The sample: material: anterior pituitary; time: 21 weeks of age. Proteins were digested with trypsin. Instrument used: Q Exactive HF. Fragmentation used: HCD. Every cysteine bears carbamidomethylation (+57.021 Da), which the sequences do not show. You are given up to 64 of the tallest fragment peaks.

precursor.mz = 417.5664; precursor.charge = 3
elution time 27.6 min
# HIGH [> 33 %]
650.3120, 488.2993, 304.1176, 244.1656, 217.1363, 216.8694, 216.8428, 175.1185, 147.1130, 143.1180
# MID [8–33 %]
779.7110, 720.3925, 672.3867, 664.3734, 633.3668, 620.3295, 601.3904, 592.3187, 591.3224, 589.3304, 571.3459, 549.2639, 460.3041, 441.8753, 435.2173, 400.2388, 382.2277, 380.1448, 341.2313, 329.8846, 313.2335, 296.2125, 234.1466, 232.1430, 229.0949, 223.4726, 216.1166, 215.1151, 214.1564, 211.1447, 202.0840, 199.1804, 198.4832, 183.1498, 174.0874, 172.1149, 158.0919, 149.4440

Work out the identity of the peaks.
- 147.11: y1
- 234.15: y2
- 435.22: y4
- 549.26: y5
- 650.31: y6
- 341.23: b3
- 488.30: b4
- 601.39: b5
- 313.23: a3
- 460.30: a4

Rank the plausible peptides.
RLAFITNNSSK
ID confidence: very strong

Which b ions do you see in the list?
b3, b4 and b5.

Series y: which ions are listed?
y1, y2, y4, y5 and y6.

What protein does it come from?
Glycerol-3-phosphate phosphatase (PGP, Q2T9S4), residues 62 to 72.

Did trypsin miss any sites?
1; cleavage was missed after R1.